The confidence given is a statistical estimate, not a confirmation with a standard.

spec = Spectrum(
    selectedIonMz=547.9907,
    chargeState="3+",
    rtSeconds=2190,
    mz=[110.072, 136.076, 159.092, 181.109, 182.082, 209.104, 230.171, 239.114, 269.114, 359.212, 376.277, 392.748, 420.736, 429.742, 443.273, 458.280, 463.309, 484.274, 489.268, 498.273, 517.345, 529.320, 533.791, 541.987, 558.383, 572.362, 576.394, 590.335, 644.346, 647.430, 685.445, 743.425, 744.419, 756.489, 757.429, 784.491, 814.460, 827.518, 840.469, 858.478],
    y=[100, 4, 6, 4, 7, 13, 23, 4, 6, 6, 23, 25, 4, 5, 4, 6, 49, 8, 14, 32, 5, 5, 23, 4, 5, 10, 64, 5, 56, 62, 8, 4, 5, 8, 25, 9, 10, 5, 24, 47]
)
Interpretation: [TMT6plex]-EVADITHALSK[TMT6plex] - 99%
Modifications: a TMT 6/10/11-plex tag on the N-terminus and a TMT 6/10/11-plex tag on K11
Elemental formula: C67[13C]8H126N16[15N]2O22
Bond coverage: 10 of 10
From protein: Rab3 GTPase-activating protein catalytic subunit (Rab3gap1, Q80UJ7)
Residues: 356-366
Measured neutral mass: 1640.950 Da
Order not shown by the fragments: none
Fragment annotation:
- imm H, 110.072
- int HA-CO, 181.109
- int HA, 209.104
- whole tag, 230.171
- int TH, 239.114
- b(1), 359.212
- y(1), 376.277
- y(5)++, 392.748
- y(6)++, 443.273
- b(2), 458.280
- y(2), 463.309
- b(7)-H2O++, 489.268
- b(7)++, 498.273
- b(3), 529.320
- b(8)++, 533.791
- parent-H2O+++, 541.987
- y(3)-H2O, 558.383
- y(3), 576.394
- b(9)++, 590.335
- b(4), 644.346
- y(4), 647.430
- b(5), 757.429
- y(5), 784.491
- b(6)-H2O, 840.469
- b(6), 858.478

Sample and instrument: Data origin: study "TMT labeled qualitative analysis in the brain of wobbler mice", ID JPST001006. Sample origin: Mus musculus. The sample: material: brain; tmt mix: wobbler and wild type; fraction: 12. Enzyme: trypsin. The experiment used Q Exactive as its mass spectrometer.